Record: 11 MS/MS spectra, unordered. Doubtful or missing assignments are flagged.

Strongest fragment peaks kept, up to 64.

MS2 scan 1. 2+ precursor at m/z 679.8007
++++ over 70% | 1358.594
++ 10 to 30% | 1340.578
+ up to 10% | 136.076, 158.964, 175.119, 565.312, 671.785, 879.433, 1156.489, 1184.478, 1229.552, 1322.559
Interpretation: EAQEQGEQYVR with a sodium ion in place of a proton (+21.982 Da); the site is not settled
Match confidence: low
Peak identities: 136.076 is immonium Y | 175.119 is y1 | 565.312 is y4 | 879.433 is y7 | 1156.489 is a10 | 1184.478 is b10 | 1229.552 is y10 | 1358.594 is prec

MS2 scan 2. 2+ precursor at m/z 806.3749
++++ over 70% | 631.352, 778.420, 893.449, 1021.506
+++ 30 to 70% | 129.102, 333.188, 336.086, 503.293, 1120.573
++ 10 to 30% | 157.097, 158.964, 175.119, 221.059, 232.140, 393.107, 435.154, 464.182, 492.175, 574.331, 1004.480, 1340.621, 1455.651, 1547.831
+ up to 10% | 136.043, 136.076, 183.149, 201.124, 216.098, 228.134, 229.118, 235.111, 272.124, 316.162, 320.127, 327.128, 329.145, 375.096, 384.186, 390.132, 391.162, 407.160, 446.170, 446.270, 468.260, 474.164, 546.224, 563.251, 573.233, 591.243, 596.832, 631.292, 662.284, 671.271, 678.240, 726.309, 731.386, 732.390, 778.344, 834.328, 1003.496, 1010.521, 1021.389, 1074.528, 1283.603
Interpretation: GVDGM[Dioxidation]VQDFGAGITGR
Match confidence: high
Peak identities: 129.102 is a2 | 157.097 is b2 | 175.119 is y1 | 221.059 is internal GM[Dioxidation] | 228.134 is internal VQ | 232.140 is y2 | 272.124 is b3 | 316.162 is y3-NH3 | 320.127 is internal GM[Dioxidation]V | 329.145 is b4 | 333.188 is y3 | 336.086 is internal DGM[Dioxidation] | 391.162 is internal M[Dioxidation]VQ | 435.154 is internal VDGM[Dioxidation] | 446.270 is y4 | 464.182 is a5 | 474.164 is b5-H2O | 492.175 is b5 | 503.293 is y5 | 563.251 is a6 | 573.233 is b6-H2O | 574.331 is y6 | 591.243 is b6 | 631.352 is y7 | 778.420 is y8 | 834.328 is b8 | 893.449 is y9 | 1003.496 is y10-H2O | 1004.480 is y10-NH3 | 1021.389 is b10-NH3 | 1021.506 is y10 | 1120.573 is y11 | 1283.603 is y12 | 1340.621 is y13 | 1455.651 is y14

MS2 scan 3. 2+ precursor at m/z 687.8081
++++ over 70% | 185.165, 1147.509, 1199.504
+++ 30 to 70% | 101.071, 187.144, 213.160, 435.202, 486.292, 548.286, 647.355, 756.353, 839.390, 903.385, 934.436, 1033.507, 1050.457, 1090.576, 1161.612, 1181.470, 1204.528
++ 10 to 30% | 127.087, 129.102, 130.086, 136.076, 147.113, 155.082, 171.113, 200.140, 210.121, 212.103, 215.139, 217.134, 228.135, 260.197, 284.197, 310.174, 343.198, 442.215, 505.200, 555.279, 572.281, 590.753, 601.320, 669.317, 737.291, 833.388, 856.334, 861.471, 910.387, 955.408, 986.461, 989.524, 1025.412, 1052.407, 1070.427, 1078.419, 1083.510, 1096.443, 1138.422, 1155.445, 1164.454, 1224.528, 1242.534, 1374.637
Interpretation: QVN[Deamidated]EGSSSSSTYK
Match confidence: very low
Peak identities: 101.071 is a1 | 129.102 is y1-H2O | 130.086 is y1-NH3 | 136.076 is immonium Y | 147.113 is y1 | 200.140 is a2 | 210.121 is b2-H2O | 228.135 is b2 | 310.174 is y2

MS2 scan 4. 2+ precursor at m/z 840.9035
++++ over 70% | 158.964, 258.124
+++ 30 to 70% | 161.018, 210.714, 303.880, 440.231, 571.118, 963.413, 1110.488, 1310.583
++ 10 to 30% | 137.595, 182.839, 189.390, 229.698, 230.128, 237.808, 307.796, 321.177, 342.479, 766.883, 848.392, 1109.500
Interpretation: AWISLFN[Deamidated]ESTNAGNR
Match confidence: high
Peak identities: 230.128 is a2 | 258.124 is b2 | 440.231 is b4-H2O | 848.392 is y8 | 963.413 is y9 | 1110.488 is y10 | 1310.583 is y12

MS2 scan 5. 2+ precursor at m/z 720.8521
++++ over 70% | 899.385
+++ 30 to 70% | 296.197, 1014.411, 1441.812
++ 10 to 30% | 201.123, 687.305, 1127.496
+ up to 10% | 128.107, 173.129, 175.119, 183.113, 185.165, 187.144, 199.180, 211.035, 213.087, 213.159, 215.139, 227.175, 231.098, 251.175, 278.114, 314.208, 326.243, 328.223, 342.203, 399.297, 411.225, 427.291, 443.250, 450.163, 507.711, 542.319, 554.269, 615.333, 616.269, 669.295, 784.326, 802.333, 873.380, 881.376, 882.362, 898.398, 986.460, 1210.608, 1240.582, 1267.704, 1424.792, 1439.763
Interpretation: VTIIDPDANRDPD
Match confidence: very high
Peak identities: 173.129 is a2 | 183.113 is b2-H2O | 187.144 is internal TI-CO | 199.180 is internal II-CO | 201.123 is b2 | 213.087 is y2-H2O | 215.139 is internal TI | 227.175 is internal II | 231.098 is y2 | 296.197 is b3-H2O | 314.208 is b3 | 328.223 is internal TII | 342.203 is internal IID | 399.297 is a4 | 427.291 is b4 | 443.250 is internal TIID | 507.711 is y9^2 | 542.319 is b5 | 554.269 is internal PDANR | 616.269 is y5 | 669.295 is y6-H2O | 687.305 is y6 | 784.326 is y7-H2O | 802.333 is y7 | 881.376 is y8-H2O | 882.362 is y8-NH3 | 899.385 is y8 | 1014.411 is y9 | 1127.496 is y10 | 1210.608 is b11 | 1240.582 is y11

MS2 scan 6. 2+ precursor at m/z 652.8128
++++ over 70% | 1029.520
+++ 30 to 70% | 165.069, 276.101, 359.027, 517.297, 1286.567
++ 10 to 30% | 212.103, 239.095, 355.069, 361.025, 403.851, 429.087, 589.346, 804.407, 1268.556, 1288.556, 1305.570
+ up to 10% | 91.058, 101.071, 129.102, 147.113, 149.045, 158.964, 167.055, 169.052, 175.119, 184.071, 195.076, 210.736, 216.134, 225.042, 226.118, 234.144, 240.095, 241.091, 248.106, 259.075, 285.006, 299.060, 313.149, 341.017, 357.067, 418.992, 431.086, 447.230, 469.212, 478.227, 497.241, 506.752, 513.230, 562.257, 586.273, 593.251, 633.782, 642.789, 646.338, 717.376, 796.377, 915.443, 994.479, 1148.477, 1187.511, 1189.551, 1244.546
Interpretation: M[Oxidation]QPQSAEPSVSK
Match confidence: very high
Peak identities: 101.071 is immonium Q | 129.102 is y1-H2O | 147.113 is y1 | 212.103 is b2-CH4SO | 216.134 is y2-H2O | 234.144 is y2 | 248.106 is a2 | 259.075 is b2-NH3 | 276.101 is b2 | 313.149 is internal PQS | 506.752 is y10-NH3^2 | 513.230 is internal PQSAE | 517.297 is y5 | 646.338 is y6 | 717.376 is y7 | 804.407 is y8 | 915.443 is y9-NH3 | 1029.520 is y10

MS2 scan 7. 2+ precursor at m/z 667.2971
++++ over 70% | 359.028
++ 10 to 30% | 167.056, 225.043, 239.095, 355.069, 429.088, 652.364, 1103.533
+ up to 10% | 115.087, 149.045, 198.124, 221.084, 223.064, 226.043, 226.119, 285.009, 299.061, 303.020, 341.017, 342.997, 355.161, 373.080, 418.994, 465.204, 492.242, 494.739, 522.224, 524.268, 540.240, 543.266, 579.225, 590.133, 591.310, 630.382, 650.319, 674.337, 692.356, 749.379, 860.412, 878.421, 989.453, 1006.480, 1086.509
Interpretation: DDPQEGTVTSER
Match confidence: high
Peak identities: 492.242 is y4 | 494.739 is y9-H2O^2 | 543.266 is y10-H2O^2 | 591.310 is y5 | 692.356 is y6 | 749.379 is y7 | 860.412 is y8-H2O | 878.421 is y8 | 989.453 is y9-NH3 | 1006.480 is y9 | 1086.509 is y10-NH3 | 1103.533 is y10

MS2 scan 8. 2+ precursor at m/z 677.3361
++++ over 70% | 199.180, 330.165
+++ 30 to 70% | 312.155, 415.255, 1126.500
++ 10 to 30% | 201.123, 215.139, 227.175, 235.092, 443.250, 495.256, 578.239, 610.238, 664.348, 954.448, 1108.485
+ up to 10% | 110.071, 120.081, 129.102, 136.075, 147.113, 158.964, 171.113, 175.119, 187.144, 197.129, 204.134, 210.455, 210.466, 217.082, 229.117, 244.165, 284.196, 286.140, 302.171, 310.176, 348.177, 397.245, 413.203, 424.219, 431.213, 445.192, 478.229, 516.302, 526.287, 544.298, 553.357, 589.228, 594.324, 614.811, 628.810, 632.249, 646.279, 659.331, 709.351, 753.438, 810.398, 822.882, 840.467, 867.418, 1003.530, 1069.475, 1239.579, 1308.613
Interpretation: IIGDSGTDVANYK picked at isotope +1
Match confidence: high
Peak identities: 129.102 is y1-H2O | 136.075 is immonium Y | 147.113 is y1 | 199.180 is a2 | 227.175 is b2 | 284.196 is b3 | 286.140 is internal IGD | 310.176 is y2 | 424.219 is y3 | 478.229 is y4-NH3 | 495.256 is y4 | 594.324 is y5 | 709.351 is y6 | 810.398 is y7 | 867.418 is y8 | 954.448 is y9 | 1069.475 is y10 | 1108.485 is y11-H2O | 1126.500 is y11 | 1239.579 is y12

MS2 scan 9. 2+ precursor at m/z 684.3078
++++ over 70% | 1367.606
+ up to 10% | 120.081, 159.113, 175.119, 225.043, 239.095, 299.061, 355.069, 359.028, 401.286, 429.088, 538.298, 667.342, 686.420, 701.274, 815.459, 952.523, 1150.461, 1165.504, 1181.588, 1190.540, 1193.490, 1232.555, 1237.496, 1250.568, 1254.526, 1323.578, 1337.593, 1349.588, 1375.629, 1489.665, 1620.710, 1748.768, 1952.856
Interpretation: ISAEYDEYTVR, carrying a sodium ion in place of a proton (+21.982 Da) at an undetermined site
Match confidence: low
Peak identities: 175.119 is y1 | 538.298 is y4 | 667.342 is y5 | 701.274 is b6 | 1150.461 is y9-NH3 | 1165.504 is a10 | 1193.490 is b10 | 1237.496 is y10-NH3 | 1254.526 is y10 | 1367.606 is prec

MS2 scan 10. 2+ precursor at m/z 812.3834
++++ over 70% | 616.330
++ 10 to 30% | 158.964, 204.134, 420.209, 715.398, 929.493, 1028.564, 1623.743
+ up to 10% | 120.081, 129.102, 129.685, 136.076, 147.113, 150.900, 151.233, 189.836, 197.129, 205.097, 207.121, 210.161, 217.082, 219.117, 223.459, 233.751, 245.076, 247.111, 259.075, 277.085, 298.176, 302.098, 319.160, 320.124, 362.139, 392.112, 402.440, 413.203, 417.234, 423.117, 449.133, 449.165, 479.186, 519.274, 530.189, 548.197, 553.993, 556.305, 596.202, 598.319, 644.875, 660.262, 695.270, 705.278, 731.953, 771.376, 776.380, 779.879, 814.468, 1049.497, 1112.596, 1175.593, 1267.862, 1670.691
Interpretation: FGN[Deamidated]EM[Oxidation]VDVVPVTDGK
Match confidence: very high
Peak identities: 120.081 is immonium F | 129.102 is y1-H2O | 147.113 is y1 | 197.129 is internal VP | 204.134 is y2 | 205.097 is b2 | 217.082 is internal TD | 219.117 is internal M[Oxidation]V-CO | 245.076 is internal N[Deamidated]E | 247.111 is internal M[Oxidation]V | 259.075 is internal EM[Oxidation]-H2O | 277.085 is internal EM[Oxidation] | 298.176 is internal PVT | 302.098 is internal GN[Deamidated]E | 319.160 is y3 | 320.124 is b3 | 362.139 is internal M[Oxidation]VD | 392.112 is internal N[Deamidated]EM[Oxidation] | 413.203 is internal PVTD | 420.209 is y4 | 449.133 is internal GN[Deamidated]EM[Oxidation] | 449.165 is b4 | 519.274 is y5 | 596.202 is b5 | 598.319 is y6-H2O | 616.330 is y6 | 695.270 is b6 | 715.398 is y7 | 814.468 is y8 | 929.493 is y9 | 1028.564 is y10 | 1175.593 is y11

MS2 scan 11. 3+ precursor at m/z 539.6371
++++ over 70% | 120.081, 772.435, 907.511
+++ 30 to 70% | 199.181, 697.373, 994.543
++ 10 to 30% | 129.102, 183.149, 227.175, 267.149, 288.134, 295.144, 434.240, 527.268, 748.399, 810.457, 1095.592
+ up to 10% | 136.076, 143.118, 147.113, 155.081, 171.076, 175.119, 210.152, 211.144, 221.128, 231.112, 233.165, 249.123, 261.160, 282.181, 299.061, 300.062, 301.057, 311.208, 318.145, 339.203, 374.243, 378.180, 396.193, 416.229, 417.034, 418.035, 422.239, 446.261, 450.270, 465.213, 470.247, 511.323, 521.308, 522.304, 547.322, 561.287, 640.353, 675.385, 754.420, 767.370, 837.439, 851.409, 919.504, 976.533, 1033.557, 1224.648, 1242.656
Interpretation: ILFFTSPIGLGHASR picked at isotope +1
Match confidence: very high
Peak identities: 120.081 is immonium F | 175.119 is y1 | 183.149 is internal PI-CO | 199.181 is a2 | 211.144 is internal PI | 221.128 is internal FT-CO | 227.175 is b2 | 231.112 is internal FT-H2O | 233.165 is internal LF-CO | 249.123 is internal FT | 261.160 is internal LF | 267.149 is internal FF-CO | 295.144 is internal FF | 374.243 is b3 | 378.180 is internal FFT-H2O | 396.193 is internal FFT | 470.247 is y4 | 521.308 is b4 | 527.268 is y5 | 640.353 is y6 | 697.373 is y7 | 810.457 is y8 | 907.511 is y9 | 994.543 is y10 | 1095.592 is y11 | 1224.648 is y12-H2O | 1242.656 is y12

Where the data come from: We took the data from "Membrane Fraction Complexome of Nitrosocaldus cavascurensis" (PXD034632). Organism(s): Candidatus Nitrosocaldus cavascurensis. The proteins had been digested by trypsin. The instrument was Q Exactive HF. Note that fragments of known charge are reported as if singly charged.